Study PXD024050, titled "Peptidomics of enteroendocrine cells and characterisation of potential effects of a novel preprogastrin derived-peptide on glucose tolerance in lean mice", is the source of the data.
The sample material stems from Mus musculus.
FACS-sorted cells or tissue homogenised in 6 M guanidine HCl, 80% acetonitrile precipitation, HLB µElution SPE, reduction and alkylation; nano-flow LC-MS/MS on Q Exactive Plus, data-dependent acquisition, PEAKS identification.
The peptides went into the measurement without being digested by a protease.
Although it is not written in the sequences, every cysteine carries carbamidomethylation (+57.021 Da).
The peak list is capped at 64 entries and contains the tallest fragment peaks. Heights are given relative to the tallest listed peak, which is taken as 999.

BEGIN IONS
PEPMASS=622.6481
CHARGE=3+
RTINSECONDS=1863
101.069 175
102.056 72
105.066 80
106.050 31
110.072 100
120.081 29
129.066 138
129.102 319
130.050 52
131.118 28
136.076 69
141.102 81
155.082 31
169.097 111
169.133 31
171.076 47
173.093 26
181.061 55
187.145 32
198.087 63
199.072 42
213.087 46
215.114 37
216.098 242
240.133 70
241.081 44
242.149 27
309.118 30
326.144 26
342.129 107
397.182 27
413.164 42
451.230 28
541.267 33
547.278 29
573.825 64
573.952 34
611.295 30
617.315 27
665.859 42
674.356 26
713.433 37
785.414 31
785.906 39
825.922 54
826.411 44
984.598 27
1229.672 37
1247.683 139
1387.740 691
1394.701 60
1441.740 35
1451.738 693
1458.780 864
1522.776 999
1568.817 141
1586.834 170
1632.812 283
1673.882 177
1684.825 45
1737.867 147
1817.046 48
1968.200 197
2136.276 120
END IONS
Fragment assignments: {"106.050": "y1", "713.433": "y6", "573.825": "y10^2", "1247.683": "y11", "1451.738": "y13", "1522.776": "y14", "825.922": "y15^2", "1737.867": "y16", "129.066": "b2", "216.098": "b3", "1229.672": "y11-18", "1387.740": "y13-64", "1458.780": "y14-64", "1586.834": "y15-64", "1632.812": "y15-18", "1673.882": "y16-64", "198.087": "b3-18", "326.144": "b4-18", "397.182": "b5-18", "101.069": "a2", "242.149": "int. QI", "136.076": "immonium Y"}
Proposed peptide: GASQAGM[Oxidation]TGYGRPRQIIS (very strong, 99%)
Mods: oxidation on M7 | Elemental formula: C77H128N26O26S | Calculated mass: 1864.9214 Da | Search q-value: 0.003 | Protein's organism: Mus musculus | Order not shown by the fragments: G1-A2, G6-M7, G9-R12, P13-I17